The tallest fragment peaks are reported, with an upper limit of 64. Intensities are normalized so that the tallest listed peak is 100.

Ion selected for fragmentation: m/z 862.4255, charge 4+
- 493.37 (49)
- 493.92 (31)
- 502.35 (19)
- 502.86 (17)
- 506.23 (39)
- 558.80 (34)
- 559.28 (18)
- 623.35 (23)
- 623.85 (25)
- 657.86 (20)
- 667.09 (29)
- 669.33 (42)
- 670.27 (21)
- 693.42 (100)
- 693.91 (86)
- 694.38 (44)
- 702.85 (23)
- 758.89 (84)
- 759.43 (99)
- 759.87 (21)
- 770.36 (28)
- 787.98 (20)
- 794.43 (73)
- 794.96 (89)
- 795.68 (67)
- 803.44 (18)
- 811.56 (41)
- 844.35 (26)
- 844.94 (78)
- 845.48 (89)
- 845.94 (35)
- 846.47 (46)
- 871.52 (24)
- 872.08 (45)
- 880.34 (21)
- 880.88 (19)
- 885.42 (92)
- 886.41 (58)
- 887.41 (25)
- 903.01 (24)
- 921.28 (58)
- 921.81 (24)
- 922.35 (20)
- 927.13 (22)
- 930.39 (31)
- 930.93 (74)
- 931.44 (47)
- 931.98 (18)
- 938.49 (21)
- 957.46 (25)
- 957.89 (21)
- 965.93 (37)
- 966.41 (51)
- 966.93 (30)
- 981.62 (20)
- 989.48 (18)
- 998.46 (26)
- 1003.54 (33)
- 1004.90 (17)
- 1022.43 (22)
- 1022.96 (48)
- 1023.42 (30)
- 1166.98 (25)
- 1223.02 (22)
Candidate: [+304.2071]-ALQDATVLESALATADTWTDALDTYDTDR, probability 90%
Mods: a TMTpro tag on the N-terminus
Explained intensity: 23%
From protein: Salicylate hydroxylase (KY5_6593c, A0A291QIS9)
Residues: 328-356
Taxon: Streptomyces formicae
Observed mass: 3445.673 Da
Labelled peaks:
506.23	y4
669.33	y5
670.27	y5+i
770.36	y6
803.44	b5
844.35	y14(2+)
880.88	b15(2+)
885.42	y7
886.41	y7+i
930.39	y16(2+)
938.49	b16(2+)
966.41	y17(2+)
998.46	y8
1003.54	b7
1022.96	y18(2+)
1223.02	y22(2+)

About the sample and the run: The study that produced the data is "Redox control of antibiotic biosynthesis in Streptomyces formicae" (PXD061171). Source species: Streptomyces formicae. The sample: material: whole-cell biomass; medium: SFM agar; time: 5 days growth. The proteins had been digested by trypsin. Mass spectrometer: Orbitrap Eclipse. Fragmentation method: CID. The fragment scans are low resolution (about ±0.5 m/z).